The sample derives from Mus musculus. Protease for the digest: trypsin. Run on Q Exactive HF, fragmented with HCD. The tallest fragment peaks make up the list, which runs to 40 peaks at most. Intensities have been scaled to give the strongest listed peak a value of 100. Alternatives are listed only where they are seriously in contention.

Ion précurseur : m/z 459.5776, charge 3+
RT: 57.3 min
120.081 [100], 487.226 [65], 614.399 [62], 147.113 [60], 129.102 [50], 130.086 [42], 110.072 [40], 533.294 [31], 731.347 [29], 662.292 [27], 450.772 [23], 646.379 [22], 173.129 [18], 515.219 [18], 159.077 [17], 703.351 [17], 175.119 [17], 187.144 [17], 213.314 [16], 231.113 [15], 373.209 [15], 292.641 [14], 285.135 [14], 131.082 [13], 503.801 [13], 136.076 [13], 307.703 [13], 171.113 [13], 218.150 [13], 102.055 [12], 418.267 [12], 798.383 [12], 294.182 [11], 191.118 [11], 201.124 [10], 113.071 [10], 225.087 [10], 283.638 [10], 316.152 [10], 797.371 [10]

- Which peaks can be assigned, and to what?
  120.081 = imm(F); 487.226 = b5; 147.113 = y1; 129.102 = y1-H2O; 130.086 = y1-NH3; 533.294 = y5; 731.347 = b7; 646.379 = y6; 703.351 = a7; 292.641 = b6^2+; 218.150 = y2; 418.267 = y4; 201.124 = y2-NH3; 283.638 = b6-H2O^2+; 316.152 = IDS internal

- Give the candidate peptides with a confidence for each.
  1) TRGDGPFIDSLAK, firm, 99%